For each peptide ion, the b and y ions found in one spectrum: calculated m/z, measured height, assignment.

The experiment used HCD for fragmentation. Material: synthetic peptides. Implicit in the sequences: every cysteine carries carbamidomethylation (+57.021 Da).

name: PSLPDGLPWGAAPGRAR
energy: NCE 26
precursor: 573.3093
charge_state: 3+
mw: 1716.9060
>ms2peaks
175.119 / 1 "y1"
185.092 / 10 "b2"
278.669 / 1 "y5²⁺"
298.176 / 9 "b3"
378.217 / 1 "y8²⁺"
395.229 / 1 "b4"
510.256 / 1 "b5"
519.783 / 4 "y10²⁺"
556.331 / 1 "y5"
576.325 / 1 "y11²⁺"
604.836 / 14 "y12²⁺"
662.349 / 4 "y13²⁺"
680.361 / 1 "b7"
710.876 / 100 "y14²⁺"
767.418 / 11 "y15²⁺"
810.934 / 14 "y16²⁺"
941.506 / 1 "y9"
1038.559 / 1 "y10"
END

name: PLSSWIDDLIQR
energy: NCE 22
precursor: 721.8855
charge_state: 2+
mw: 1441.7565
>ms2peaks
175.119 / 9 "y1"
211.144 / 51 "b2"
298.176 / 26 "b3"
303.178 / 12 "y2"
385.208 / 14 "b4"
416.262 / 10 "y3"
529.346 / 16 "y4"
529.785 / 2 "y8²⁺"
571.287 / 25 "b5"
616.817 / 6 "y10²⁺"
644.373 / 18 "y5"
673.359 / 7 "y11²⁺"
684.372 / 26 "b6"
759.400 / 50 "y6"
799.398 / 15 "b7"
872.484 / 59 "y7"
914.425 / 13 "b8"
1027.510 / 5 "b9"
1058.563 / 30 "y8"
1140.594 / 6 "b10"
1145.595 / 26 "y9"
1232.627 / 100 "y10"
1268.652 / 6 "b11"
1345.711 / 7 "y11"
END

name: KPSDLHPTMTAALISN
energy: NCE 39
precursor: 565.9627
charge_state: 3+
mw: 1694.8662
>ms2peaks
133.061 / 100 "y1"
157.097 / 2 "b3²⁺"
220.093 / 84 "y2"
226.155 / 5 "b2"
313.187 / 1 "b3"
333.177 / 3 "y3"
339.682 / 3 "b6²⁺"
428.214 / 4 "b4"
438.732 / 16 "b8²⁺"
504.253 / 13 "b9²⁺"
541.298 / 6 "b5"
554.776 / 31 "b10²⁺"
590.295 / 49 "b11²⁺"
625.814 / 41 "b12²⁺"
678.357 / 31 "b6"
682.356 / 4 "b13²⁺"
692.350 / 2 "y13²⁺"
876.457 / 5 "b8"
1007.498 / 2 "b9"
1179.583 / 2 "b11"
1250.620 / 9 "b12"
END